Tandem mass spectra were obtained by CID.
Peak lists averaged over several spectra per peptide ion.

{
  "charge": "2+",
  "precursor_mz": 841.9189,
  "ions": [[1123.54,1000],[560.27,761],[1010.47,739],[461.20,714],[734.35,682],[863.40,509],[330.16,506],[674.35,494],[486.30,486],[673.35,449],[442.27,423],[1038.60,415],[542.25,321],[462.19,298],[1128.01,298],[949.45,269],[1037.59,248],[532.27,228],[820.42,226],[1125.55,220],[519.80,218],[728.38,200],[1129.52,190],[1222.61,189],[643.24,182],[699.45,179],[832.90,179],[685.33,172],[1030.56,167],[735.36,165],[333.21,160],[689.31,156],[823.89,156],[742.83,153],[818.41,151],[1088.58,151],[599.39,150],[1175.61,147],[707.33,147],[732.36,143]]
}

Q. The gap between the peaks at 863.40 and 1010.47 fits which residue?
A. Peak-to-peak difference 147.07; matches phenylalanine (F), residue mass 147.07.

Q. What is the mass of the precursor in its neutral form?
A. Mass (neutral) 1681.823 Da, computed as (m/z − 1.00728) × 2.

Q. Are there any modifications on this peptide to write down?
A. None.

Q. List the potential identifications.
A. TDLMVLFEGSQEVSK
Confidence in the match: 0.99

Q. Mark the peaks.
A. b3 at 330.16, y3 at 333.21, b4 at 461.20, a5 at 532.27, b5-18 at 542.25, b5 at 560.27, b6 at 673.35, y7 at 734.35, y7 M+1 at 735.36, b7 at 820.42, parent-18^2 at 832.90, y8 at 863.40, b8 at 949.45, y9 at 1010.47, y10 at 1123.54, y11 at 1222.61

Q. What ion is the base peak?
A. The signal at m/z 1123.54 is annotated y10: the last 10 residues (LFEGSQEVSK), charge 1+.